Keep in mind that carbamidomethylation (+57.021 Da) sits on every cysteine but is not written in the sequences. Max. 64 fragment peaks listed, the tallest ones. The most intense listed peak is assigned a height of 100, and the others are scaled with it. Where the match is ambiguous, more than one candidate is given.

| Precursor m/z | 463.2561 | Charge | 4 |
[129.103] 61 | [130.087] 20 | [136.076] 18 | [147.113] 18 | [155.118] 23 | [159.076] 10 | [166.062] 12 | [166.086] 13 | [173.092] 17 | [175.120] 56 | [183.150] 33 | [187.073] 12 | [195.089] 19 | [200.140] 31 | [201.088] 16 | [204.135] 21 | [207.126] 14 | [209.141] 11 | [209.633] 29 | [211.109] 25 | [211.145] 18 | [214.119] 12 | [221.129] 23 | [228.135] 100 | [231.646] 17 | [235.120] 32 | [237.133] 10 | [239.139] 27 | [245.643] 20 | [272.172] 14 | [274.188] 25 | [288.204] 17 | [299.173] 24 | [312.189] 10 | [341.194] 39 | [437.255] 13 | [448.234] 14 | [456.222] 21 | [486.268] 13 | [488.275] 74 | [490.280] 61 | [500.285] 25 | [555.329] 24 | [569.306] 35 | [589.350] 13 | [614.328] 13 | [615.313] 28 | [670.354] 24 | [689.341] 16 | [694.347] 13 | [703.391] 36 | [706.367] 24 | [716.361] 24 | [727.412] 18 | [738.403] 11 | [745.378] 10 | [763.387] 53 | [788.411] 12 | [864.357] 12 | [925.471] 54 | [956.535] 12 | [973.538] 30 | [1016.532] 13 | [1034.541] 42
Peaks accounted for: y1 +K 147.113, y2 +G 204.135, y3 +H 341.194, y4 +D 456.222, y5 +I 569.306, y6 +H 706.367, y7 +G 763.387, y10 +GTI 1034.541, b4 490.280, b4²⁺ 245.643, b5 +V 589.350, b6 +N 703.391, b8²⁺ +IG 437.255, y1-H2O 129.103, y1-NH3 130.087, y6-NH3 689.341, y7-H2O 745.378, y10-H2O 1016.532, b2-NH3 239.139, b4-NH3²⁺ 237.133, b9-H2O 956.535, int PHVN 448.234
Candidate peptides: {"(+26.02)-TKPHVNIGTIGHIDHGK": "85%"}
Theoretical neutral mass: 1848.9959 Da
Intensity explained: 37%
Taxon: Streptomyces rimosus
Order not fixed by the main ion series: T1-H4, T9-I10

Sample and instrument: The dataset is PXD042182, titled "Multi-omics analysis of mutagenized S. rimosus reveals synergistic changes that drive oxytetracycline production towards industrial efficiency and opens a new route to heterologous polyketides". The material is from Streptomyces rimosus subsp. rimosus. Sample conditions: material: cells. The proteins were cleaved with trypsin. The mass spectrometer was Q Exactive HF. Note that fragments of known charge are reported as if singly charged.